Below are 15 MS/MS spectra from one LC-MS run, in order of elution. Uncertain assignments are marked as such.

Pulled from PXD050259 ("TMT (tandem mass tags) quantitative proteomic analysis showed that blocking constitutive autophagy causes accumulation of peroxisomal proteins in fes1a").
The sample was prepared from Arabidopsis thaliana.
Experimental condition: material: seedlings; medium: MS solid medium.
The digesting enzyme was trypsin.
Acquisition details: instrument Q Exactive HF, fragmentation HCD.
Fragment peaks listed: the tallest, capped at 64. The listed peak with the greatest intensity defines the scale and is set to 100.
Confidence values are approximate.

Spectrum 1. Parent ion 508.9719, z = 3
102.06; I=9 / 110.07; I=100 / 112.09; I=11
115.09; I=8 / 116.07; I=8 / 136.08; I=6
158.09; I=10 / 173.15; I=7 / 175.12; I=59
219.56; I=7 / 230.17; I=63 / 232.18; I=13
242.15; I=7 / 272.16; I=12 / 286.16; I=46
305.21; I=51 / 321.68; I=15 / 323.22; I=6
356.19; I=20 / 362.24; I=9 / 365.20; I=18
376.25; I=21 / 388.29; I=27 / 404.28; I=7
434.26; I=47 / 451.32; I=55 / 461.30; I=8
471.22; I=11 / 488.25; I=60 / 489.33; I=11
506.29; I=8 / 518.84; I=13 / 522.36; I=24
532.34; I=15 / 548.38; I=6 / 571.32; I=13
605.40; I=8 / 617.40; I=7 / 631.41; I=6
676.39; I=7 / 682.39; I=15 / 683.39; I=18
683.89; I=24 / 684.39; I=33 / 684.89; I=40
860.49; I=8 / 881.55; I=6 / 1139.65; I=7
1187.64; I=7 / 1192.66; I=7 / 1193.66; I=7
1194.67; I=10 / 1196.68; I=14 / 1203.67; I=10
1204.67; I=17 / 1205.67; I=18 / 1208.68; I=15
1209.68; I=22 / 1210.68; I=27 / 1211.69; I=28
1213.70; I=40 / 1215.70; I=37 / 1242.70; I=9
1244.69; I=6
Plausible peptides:
  [TMTpro]-GK[TMTpro]LEPSER isolated at M+1 (prob. 45%)
  anything else (prob. 55%)
Neutral mass: 1523.894 Da (M+1 peak)
Peaks accounted for: 102.06 (E immonium); 112.09 (R-NH3 immonium); 158.09 (y1-NH3); 175.12 (y1); 305.21 (whole tag); 362.24 (b1); 471.22 (y4-NH3); 488.25 (y4); 518.84 (b4++)

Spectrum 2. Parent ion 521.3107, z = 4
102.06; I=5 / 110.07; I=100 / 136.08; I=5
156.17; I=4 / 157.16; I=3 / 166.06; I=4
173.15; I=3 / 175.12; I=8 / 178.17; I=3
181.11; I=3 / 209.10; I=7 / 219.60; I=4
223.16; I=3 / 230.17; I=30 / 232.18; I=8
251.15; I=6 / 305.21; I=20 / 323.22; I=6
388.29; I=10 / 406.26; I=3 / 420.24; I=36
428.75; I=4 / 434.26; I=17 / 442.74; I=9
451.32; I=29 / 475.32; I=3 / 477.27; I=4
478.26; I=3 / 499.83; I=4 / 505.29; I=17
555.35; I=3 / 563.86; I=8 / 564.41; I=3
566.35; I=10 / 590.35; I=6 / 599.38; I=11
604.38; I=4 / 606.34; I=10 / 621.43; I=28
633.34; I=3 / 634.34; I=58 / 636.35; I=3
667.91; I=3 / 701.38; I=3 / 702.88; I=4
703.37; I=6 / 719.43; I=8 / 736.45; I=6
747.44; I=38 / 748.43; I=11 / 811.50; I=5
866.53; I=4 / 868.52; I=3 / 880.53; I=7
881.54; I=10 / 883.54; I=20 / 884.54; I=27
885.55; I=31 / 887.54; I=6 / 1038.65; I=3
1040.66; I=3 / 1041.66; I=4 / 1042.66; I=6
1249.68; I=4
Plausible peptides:
  [TMTpro]-EAELHAQK[TMTpro]DK[TMTpro] isolated at M+1 (prob. 99%)
PTMs: a TMTpro tag on the N-terminus, a TMTpro tag on K8 and a TMTpro tag on K10
Chemical formula: C73[13C]21H156N18[15N]6O27
Neutral mass: 2081.214 Da (M+1 peak)
Peaks accounted for: 102.06 (E immonium); 110.07 (H immonium); 181.11 (int HA-CO); 209.10 (int HA); 223.16 (int LH-CO); 251.15 (int LH); 305.21 (whole tag); 406.26 (a1); 434.26 (b1); 442.74 (b5++); 451.32 (y1); 478.26 (b6++); 499.83 (y3++); 505.29 (b2); 555.35 (y4-NH3++); 563.86 (y4++); 566.35 (y2); 599.38 (y5++); 606.34 (a3); 634.34 (b3); 667.91 (y6++); 747.44 (int AQK[TMTpro]D)

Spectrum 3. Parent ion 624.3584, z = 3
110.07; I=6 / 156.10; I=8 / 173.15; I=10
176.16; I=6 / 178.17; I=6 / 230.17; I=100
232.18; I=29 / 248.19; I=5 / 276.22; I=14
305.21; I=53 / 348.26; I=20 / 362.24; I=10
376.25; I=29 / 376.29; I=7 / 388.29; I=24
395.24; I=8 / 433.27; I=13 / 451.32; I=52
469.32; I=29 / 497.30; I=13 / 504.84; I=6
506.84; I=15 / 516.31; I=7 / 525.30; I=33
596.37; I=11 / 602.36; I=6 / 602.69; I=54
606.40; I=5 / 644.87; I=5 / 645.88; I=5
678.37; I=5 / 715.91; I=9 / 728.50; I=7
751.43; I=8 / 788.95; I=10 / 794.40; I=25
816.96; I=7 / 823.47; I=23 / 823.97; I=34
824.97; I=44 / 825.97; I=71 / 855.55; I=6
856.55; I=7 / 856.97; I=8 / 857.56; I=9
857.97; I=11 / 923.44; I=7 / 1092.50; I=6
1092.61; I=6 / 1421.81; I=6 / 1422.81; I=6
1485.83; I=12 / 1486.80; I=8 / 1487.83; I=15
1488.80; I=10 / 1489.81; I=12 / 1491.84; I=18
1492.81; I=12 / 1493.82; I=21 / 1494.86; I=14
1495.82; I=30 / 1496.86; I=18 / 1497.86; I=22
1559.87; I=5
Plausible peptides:
  [TMTpro]-AGM[Oxidation]YDEK[TMTpro]K[TMTpro] isolated at M+1 (prob. 70%)
  anything else (prob. 30%)
Neutral mass: 1870.053 Da (M+1 peak)
Peaks accounted for: 305.21 (whole tag); 348.26 (a1); 376.25 (b1); 433.27 (b2); 451.32 (y1); 506.84 (y3++); 516.31 (b3-CH4SO); 602.69 (precursor-CH4SO+++); 645.88 (y5++); 794.40 (b5-CH4SO); 923.44 (b6-CH4SO)

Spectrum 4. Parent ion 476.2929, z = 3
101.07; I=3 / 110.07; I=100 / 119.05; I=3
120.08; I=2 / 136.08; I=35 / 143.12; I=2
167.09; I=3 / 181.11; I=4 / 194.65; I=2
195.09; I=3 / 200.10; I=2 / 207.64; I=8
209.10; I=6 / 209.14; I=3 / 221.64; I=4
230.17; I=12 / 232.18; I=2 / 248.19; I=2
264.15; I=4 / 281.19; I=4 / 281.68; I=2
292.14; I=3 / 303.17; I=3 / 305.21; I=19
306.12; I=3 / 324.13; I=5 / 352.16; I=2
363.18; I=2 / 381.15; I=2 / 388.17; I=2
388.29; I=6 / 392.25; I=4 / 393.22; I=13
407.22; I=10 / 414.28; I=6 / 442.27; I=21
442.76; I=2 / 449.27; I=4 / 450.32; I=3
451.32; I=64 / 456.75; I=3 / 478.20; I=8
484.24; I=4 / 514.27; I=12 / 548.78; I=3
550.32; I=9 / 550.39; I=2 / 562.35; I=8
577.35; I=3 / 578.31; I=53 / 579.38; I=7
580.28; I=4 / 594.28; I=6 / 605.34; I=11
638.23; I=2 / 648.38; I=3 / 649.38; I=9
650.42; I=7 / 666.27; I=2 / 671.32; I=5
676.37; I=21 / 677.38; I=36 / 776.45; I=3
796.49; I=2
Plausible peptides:
  [TMTpro]-SGEVVAQK[TMTpro] isolated at M+1 (prob. 99%)
PTMs: a TMTpro tag on the N-terminus and a TMTpro tag on K8
Chemical formula: C50[13C]14H110N12[15N]4O19
Neutral mass: 1425.857 Da (M+1 peak)
Peaks accounted for: 101.07 (Q immonium); 281.68 (y2-NH3++); 305.21 (whole tag); 392.25 (b1); 449.27 (b2); 451.32 (y1); 550.32 (a3); 562.35 (y2-NH3); 578.31 (b3); 579.38 (y2); 649.38 (a4); 650.42 (y3); 677.38 (b4); 776.45 (b5)

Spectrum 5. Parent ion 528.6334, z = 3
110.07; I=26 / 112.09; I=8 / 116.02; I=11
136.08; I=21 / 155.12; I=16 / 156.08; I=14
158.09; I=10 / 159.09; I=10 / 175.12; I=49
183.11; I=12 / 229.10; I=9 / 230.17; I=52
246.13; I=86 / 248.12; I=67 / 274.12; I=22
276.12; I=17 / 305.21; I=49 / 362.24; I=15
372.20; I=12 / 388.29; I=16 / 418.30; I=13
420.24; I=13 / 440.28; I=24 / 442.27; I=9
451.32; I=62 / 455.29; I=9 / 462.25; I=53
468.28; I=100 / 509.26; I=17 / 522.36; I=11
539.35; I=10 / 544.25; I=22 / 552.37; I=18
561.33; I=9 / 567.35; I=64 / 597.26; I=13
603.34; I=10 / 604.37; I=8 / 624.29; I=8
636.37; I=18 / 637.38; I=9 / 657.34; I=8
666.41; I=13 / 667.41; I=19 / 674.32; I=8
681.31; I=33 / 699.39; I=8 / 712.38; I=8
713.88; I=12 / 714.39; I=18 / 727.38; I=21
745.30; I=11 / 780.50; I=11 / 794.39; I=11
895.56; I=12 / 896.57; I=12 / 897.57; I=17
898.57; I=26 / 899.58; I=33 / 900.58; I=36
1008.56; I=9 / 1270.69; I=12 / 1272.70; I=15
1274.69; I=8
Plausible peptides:
  [TMTpro]-DGK[TMTpro]PDTWR isolated at M+1 (prob. 45%)
  anything else (prob. 55%)
Neutral mass: 1582.878 Da (M+1 peak)
Peaks accounted for: 112.09 (R-NH3 immonium); 158.09 (y1-NH3); 159.09 (W immonium); 175.12 (y1); 305.21 (whole tag); 420.24 (b1); 455.29 (b3++); 462.25 (y3); 561.33 (b5++); 603.34 (b6-NH3++); 674.32 (y5)

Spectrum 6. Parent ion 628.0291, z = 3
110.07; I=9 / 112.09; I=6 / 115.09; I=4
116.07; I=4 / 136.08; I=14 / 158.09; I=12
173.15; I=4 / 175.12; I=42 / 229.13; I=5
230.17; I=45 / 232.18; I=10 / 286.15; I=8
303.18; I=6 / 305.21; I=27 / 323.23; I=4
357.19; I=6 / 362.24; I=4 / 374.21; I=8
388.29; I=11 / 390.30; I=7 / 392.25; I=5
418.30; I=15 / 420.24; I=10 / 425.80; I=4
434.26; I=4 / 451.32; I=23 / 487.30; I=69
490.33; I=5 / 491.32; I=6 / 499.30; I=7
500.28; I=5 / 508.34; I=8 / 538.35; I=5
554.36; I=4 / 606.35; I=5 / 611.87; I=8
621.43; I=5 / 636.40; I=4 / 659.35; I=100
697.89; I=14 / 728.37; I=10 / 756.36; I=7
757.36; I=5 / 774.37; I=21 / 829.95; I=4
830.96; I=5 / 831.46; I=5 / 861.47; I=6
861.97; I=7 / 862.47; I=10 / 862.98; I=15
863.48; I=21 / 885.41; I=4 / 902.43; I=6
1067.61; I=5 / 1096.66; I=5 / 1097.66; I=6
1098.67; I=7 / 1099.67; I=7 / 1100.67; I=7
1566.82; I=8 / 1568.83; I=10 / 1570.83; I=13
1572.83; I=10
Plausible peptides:
  [TMTpro]-LK[TMTpro]EQN[Deamidated]GDIAGAR isolated at M+1 (prob. 90%)
PTMs: a TMTpro tag on the N-terminus, a TMTpro tag on K2 and deamidation on N5
Chemical formula: C68[13C]14H139N19[15N]4O26
Neutral mass: 1881.065 Da (M+1 peak)
Peaks accounted for: 112.09 (R-NH3 immonium); 158.09 (y1-NH3); 175.12 (y1); 229.13 (y2-NH3); 286.15 (y3-NH3); 303.18 (y3); 305.21 (whole tag); 357.19 (y4-NH3); 374.21 (y4); 390.30 (a1); 418.30 (b1); 425.80 (b2++); 487.30 (y5); 490.33 (b3++); 554.36 (b4++); 611.87 (b5++); 659.35 (y7); 697.89 (b7++); 756.36 (y8-H2O); 774.37 (y8); 885.41 (y9-NH3); 902.43 (y9)

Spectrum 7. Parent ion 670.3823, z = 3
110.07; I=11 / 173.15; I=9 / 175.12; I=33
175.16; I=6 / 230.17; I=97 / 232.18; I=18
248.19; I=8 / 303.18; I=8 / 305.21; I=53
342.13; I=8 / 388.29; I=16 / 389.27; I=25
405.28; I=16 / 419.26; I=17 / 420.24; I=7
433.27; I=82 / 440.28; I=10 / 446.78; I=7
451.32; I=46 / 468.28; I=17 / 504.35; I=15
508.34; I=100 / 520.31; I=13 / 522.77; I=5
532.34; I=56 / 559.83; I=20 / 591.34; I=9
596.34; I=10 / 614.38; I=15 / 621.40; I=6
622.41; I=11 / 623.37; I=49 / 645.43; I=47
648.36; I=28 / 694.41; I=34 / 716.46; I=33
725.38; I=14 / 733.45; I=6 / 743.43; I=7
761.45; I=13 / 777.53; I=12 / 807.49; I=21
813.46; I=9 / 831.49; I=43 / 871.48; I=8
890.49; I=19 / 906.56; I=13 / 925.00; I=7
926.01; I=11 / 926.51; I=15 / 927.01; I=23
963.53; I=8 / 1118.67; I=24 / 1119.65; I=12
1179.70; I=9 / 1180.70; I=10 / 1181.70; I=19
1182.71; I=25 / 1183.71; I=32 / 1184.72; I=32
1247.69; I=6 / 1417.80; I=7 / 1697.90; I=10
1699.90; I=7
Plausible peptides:
  [TMTpro]-NTAGIEPEDVAK[TMTpro]R isolated at M+1 (prob. 99%)
PTMs: a TMTpro tag on the N-terminus and a TMTpro tag on K12
Chemical formula: C74[13C]14H148N20[15N]4O28
Neutral mass: 2008.125 Da (M+1 peak)
Peaks accounted for: 175.12 (y1); 305.21 (whole tag); 389.27 (y4++); 419.26 (b1); 446.78 (y5++); 520.31 (b2); 559.83 (y7++); 591.34 (b3); 648.36 (b4); 733.45 (a5); 761.45 (b5); 777.53 (y4); 890.49 (b6); 1247.69 (y8); 1417.80 (y10)

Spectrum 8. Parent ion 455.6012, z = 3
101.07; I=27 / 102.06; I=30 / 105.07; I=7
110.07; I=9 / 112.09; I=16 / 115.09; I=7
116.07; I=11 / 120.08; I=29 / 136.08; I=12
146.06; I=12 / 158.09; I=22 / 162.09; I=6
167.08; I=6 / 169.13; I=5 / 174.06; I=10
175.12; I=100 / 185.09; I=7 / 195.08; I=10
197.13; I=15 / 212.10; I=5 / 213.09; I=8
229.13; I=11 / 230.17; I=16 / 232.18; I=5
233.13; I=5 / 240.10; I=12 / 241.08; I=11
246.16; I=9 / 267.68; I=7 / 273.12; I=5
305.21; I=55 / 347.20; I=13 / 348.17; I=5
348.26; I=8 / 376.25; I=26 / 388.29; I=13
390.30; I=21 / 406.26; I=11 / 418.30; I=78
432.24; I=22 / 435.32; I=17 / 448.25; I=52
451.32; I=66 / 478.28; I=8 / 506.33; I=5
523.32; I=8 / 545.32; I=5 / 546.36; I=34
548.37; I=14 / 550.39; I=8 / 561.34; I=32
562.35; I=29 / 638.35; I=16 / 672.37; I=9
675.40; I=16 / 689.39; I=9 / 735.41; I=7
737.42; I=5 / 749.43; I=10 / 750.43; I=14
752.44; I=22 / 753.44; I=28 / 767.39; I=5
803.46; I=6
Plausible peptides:
  [TMTpro]-LQEQITTAR isolated at M+1 (prob. 99%)
PTMs: a TMTpro tag on the N-terminus
Chemical formula: C52[13C]7H103N15[15N]2O19
Neutral mass: 1363.782 Da (M+1 peak)
Peaks accounted for: 101.07 (Q immonium); 102.06 (E immonium); 112.09 (R-NH3 immonium); 158.09 (y1-NH3); 175.12 (y1); 229.13 (y2-NH3); 246.16 (y2); 305.21 (whole tag); 347.20 (y3); 390.30 (a1); 418.30 (b1); 448.25 (y4); 546.36 (b2); 561.34 (y5); 672.37 (y6-NH3); 675.40 (b3); 689.39 (y6); 803.46 (b4)

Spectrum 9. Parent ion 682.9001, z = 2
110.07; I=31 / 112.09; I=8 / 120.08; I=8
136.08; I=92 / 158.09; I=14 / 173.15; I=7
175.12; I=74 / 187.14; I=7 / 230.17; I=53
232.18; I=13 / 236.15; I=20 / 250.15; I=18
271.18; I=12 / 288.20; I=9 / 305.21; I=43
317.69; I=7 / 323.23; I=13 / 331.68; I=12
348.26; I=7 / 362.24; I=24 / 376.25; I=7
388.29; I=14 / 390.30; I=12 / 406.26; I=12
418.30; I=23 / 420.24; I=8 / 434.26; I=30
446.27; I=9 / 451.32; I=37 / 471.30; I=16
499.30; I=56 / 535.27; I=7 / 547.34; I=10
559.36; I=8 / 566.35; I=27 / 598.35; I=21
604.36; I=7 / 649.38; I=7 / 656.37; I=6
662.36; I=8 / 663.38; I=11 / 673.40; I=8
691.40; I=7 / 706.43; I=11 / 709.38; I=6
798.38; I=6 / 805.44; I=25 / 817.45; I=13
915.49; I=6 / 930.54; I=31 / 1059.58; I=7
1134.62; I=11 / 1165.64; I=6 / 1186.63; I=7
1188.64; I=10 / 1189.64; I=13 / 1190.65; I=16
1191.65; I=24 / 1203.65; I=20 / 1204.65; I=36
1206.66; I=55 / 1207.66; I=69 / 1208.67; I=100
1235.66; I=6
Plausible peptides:
  [TMTpro]-ELGSNLGTIR isolated at M+1 (prob. 99%)
PTMs: a TMTpro tag on the N-terminus
Chemical formula: C52[13C]7H103N15[15N]2O19
Neutral mass: 1363.786 Da (M+1 peak)
Peaks accounted for: 112.09 (R-NH3 immonium); 158.09 (y1-NH3); 175.12 (y1); 271.18 (y2-NH3); 288.20 (y2); 305.21 (whole tag); 406.26 (a1); 434.26 (b1); 446.27 (y4); 547.34 (b2); 559.36 (y5); 604.36 (b3); 656.37 (y6-NH3); 673.40 (y6); 691.40 (b4); 805.44 (b5); 817.45 (y8); 930.54 (y9)

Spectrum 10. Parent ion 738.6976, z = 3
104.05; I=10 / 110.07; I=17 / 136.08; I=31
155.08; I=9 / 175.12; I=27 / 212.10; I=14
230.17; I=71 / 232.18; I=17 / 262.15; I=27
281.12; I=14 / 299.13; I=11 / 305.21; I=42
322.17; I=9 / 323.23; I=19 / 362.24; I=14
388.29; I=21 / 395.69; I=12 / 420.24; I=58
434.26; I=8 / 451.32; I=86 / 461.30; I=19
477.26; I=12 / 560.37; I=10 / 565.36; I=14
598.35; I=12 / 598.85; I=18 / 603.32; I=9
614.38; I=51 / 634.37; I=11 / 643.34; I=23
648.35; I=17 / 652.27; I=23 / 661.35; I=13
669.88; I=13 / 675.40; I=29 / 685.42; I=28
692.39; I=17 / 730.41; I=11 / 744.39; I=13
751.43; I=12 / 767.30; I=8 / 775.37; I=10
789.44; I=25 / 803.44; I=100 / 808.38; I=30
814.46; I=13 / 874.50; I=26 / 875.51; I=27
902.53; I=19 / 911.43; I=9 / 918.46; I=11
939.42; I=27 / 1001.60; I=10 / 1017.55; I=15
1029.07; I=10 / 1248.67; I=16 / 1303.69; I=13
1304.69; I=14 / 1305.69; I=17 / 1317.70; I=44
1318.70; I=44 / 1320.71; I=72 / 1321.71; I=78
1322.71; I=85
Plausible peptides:
  [TMTpro]-N[Deamidated]GPSM[Oxidation]MPGGSYEAYK[TMTpro] (prob. 95%)
PTMs: a TMTpro tag on the N-terminus, deamidation on N1, oxidation on M5 and a TMTpro tag on K15
Chemical formula: C84[13C]14H150N18[15N]4O31S2
Organism: Arabidopsis thaliana
Neutral mass: 2213.071 Da
Peaks accounted for: 104.05 (M immonium); 136.08 (Y immonium); 212.10 (int PGG); 299.13 (int PGGS); 305.21 (whole tag); 420.24 (b1); 451.32 (y1); 477.26 (b2); 614.38 (y2); 643.34 (b4-H2O); 661.35 (b4); 685.42 (y3); 744.39 (b5-CH4SO); 808.38 (b5); 814.46 (y4); 911.43 (a6); 939.42 (b6)

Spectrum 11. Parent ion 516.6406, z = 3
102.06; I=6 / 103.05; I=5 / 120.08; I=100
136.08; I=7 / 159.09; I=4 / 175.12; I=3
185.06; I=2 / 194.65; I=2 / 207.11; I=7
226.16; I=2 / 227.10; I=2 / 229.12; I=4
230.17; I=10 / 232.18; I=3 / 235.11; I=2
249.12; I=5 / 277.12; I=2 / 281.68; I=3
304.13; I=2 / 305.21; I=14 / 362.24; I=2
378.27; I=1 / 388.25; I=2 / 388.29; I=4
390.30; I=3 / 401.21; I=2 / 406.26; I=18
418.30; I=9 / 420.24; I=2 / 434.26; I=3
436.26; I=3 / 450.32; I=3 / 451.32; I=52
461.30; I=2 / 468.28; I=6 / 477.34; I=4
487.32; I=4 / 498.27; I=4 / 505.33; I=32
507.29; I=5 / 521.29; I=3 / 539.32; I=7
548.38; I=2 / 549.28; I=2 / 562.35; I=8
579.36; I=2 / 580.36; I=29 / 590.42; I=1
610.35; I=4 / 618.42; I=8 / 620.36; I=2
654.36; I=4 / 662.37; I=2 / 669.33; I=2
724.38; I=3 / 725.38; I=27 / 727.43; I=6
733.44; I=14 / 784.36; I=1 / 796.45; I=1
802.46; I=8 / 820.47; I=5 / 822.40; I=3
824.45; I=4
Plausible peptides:
  [TMTpro]-TVIDSFEK[TMTpro] isolated at M+1 (prob. 99%)
PTMs: a TMTpro tag on the N-terminus and a TMTpro tag on K8
Chemical formula: C58[13C]14H117N11[15N]4O21
Neutral mass: 1546.900 Da (M+1 peak)
Peaks accounted for: 102.06 (E immonium); 120.08 (F immonium); 207.11 (int SF-CO); 226.16 (y1++); 229.12 (int ID); 235.11 (int SF); 249.12 (int FE-CO); 277.12 (int FE); 281.68 (y2-H2O++); 305.21 (whole tag); 378.27 (a1); 406.26 (b1); 451.32 (y1); 477.34 (a2); 487.32 (b2-H2O); 505.33 (b2); 562.35 (y2-H2O); 580.36 (y2); 590.42 (a3); 618.42 (b3); 727.43 (y3); 733.44 (b4); 796.45 (y4-H2O); 802.46 (b5-H2O); 820.47 (b5)

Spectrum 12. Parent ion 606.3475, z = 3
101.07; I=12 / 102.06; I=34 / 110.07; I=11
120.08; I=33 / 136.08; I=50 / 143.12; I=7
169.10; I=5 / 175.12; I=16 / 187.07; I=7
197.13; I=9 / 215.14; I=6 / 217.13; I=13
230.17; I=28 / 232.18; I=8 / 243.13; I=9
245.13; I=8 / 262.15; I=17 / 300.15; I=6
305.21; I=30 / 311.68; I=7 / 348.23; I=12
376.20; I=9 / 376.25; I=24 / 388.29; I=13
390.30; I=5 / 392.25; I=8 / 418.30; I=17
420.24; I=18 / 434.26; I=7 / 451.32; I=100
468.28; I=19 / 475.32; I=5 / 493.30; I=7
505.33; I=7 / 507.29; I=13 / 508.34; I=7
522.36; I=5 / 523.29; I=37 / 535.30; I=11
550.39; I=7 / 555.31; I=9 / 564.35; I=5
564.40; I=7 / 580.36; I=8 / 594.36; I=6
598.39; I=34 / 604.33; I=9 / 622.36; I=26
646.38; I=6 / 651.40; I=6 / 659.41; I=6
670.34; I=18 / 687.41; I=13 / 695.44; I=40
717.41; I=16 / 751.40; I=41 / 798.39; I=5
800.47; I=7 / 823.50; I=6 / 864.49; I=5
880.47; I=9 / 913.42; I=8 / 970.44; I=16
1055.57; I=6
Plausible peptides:
  [TMTpro]-AM[Oxidation]VELEGAPFK[TMTpro] isolated at M+1 (prob. 99%)
PTMs: a TMTpro tag on the N-terminus, oxidation on M2 and a TMTpro tag on K11
Chemical formula: C70[13C]14H136N14[15N]4O23S
Neutral mass: 1816.021 Da (M+1 peak)
Peaks accounted for: 102.06 (E immonium); 120.08 (F immonium); 300.15 (int LEG); 305.21 (whole tag); 348.23 (y3++); 376.25 (b1); 451.32 (y1); 523.29 (b2); 594.36 (a3); 598.39 (y2); 622.36 (b3); 695.44 (y3); 751.40 (b4); 823.50 (y5); 864.49 (b5)

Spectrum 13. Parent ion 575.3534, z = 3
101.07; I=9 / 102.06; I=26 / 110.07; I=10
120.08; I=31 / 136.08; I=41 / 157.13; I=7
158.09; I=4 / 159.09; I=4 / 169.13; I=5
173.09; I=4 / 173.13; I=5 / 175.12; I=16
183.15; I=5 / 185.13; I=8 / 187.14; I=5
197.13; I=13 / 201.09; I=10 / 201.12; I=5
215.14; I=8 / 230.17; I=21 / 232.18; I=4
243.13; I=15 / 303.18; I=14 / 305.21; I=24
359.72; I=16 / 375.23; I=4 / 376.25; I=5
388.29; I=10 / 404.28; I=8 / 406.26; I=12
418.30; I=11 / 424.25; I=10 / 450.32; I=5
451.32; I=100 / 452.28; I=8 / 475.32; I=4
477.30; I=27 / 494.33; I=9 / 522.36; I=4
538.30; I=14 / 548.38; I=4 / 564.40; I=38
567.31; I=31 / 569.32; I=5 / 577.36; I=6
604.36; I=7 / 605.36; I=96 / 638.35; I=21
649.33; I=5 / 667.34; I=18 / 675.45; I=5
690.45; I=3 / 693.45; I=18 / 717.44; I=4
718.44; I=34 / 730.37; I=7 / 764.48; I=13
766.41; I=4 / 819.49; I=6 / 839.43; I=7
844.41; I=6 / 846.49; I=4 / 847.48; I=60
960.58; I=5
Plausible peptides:
  [TMTpro]-TAQLQ[Deamidated]LAEIK[TMTpro] (prob. 99%)
PTMs: a TMTpro tag on the N-terminus, deamidation on Q5 and a TMTpro tag on K10
Chemical formula: C65[13C]14H136N14[15N]4O23
Neutral mass: 1723.038 Da
Peaks accounted for: 101.07 (Q immonium); 102.06 (E immonium); 157.13 (int LA-CO); 173.09 (int AE-CO); 185.13 (int LA); 201.09 (int AE); 215.14 (int LQ[Deamidated]-CO); 243.13 (int LQ[Deamidated]); 305.21 (whole tag); 406.26 (b1); 451.32 (y1); 477.30 (b2); 564.40 (y2); 577.36 (a3); 605.36 (b3); 693.45 (y3); 718.44 (b4); 764.48 (y4); 819.49 (a5); 847.48 (b5)

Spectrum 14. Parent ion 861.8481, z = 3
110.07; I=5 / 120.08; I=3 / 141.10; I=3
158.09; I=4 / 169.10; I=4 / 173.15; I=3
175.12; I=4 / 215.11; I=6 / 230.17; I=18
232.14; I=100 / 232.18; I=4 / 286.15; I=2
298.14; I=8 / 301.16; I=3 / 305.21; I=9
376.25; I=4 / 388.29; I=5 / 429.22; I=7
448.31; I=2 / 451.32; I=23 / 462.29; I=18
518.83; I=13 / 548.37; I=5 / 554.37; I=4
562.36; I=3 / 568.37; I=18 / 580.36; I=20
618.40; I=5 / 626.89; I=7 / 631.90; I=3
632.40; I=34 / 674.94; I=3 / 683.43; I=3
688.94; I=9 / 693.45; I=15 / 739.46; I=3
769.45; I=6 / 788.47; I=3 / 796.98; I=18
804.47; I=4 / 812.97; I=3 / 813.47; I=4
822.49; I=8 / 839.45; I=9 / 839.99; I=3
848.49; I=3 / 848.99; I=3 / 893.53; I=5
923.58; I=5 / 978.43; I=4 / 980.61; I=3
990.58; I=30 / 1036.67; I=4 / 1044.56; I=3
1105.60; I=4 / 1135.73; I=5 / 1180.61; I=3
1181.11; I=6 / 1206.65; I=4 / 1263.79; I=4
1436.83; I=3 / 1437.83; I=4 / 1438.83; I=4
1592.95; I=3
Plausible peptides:
  [TMTpro]-AK[TMTpro]DLVQITDPAEIEK[TMTpro] isolated at M+1 (prob. 99%)
PTMs: a TMTpro tag on the N-terminus, a TMTpro tag on K2 and a TMTpro tag on K15
Chemical formula: C97[13C]21H199N21[15N]6O35
Organism: Arabidopsis thaliana
Neutral mass: 2582.522 Da (M+1 peak)
Peaks accounted for: 141.10 (int PA-CO); 169.10 (int PA); 298.14 (int PAE); 305.21 (whole tag); 376.25 (b1); 451.32 (y1); 462.29 (b3++); 518.83 (b4++); 568.37 (b5++); 580.36 (y2); 632.40 (b6++); 688.94 (b7++); 693.45 (y3); 739.46 (b8++); 788.47 (b9-NH3++); 796.98 (b9++); 804.47 (y4-H2O); 822.49 (y4); 893.53 (y5); 923.58 (b3); 990.58 (y6); 1036.67 (b4); 1105.60 (y7); 1135.73 (b5); 1206.65 (y8); 1263.79 (b6); 1592.95 (b9)

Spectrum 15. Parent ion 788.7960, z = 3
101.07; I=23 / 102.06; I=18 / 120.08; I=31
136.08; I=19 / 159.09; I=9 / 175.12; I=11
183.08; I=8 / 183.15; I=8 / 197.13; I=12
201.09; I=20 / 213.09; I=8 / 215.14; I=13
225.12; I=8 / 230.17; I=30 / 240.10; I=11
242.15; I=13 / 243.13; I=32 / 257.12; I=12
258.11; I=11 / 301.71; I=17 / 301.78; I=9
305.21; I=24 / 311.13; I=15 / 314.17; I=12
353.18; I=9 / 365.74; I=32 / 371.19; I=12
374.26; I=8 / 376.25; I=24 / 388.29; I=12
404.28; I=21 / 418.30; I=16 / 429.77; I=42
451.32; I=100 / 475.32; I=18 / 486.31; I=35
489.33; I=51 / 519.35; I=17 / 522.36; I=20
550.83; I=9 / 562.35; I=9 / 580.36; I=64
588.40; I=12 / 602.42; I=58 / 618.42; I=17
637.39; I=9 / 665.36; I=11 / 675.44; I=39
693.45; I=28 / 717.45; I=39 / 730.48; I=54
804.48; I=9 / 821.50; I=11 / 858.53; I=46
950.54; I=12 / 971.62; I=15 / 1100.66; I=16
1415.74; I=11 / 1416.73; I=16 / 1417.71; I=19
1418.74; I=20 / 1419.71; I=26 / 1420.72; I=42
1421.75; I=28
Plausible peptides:
  [TMTpro]-ALLQQLEAELEQLEK[TMTpro] isolated at M+1 (prob. 99%)
PTMs: a TMTpro tag on the N-terminus and a TMTpro tag on K15
Chemical formula: C93[13C]14H181N21[15N]4O33
Neutral mass: 2363.366 Da (M+1 peak)
Peaks accounted for: 101.07 (Q immonium); 102.06 (E immonium); 305.21 (whole tag); 314.17 (int LEA); 353.18 (int QLE-H2O); 371.19 (int QLE); 376.25 (b1); 451.32 (y1); 489.33 (b2); 562.35 (y2-H2O); 580.36 (y2); 602.42 (b3); 675.44 (y3-H2O); 693.45 (y3); 730.48 (b4); 804.48 (y4-NH3); 821.50 (y4); 858.53 (b5); 950.54 (y5); 971.62 (b6); 1100.66 (b7)